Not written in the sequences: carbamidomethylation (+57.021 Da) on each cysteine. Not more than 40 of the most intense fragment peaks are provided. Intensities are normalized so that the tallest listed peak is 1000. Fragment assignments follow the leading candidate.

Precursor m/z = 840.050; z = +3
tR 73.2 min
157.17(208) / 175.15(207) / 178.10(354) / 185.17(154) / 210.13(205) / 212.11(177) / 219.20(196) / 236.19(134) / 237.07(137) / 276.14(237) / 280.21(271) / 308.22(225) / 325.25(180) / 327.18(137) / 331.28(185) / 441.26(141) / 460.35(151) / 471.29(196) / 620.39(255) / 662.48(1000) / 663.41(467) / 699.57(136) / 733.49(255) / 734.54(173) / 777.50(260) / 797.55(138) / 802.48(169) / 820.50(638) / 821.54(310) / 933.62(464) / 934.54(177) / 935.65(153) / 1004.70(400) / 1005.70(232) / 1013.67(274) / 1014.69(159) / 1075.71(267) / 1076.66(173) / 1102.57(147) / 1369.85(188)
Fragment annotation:
y1-H2O 157.17
y1 175.15
b3(2+) 236.19
a2 280.21
b2 308.22
y3 331.28
y4 460.35
b3 471.29
y5 620.39
y6 733.49
y7-H2O 802.48
y7 820.50
y7 iso1 821.54
y8 933.62
y8 iso1 934.54
y9 1004.70
y9 iso1 1005.70
y10 1075.71
y10 iso1 1076.66
Assignment: CFYSGTVNGDPSSAAALSLCEGVR
Confidence in the match: 0.90
Chemical formula: C105H164N30O38S2; Calculated mass: 2517.1264 Da; Explained intensity: 50%; Bond coverage: 11 of 23; Neutral mass: 2517.128 Da; Residues whose order the peaks leave open: C1-F2, S4-A14, G22-V23

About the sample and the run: The proteins had been digested by trypsin. The data were collected using HCD fragmentation. Fragments were measured at unit resolution, so match them within 0.5 m/z.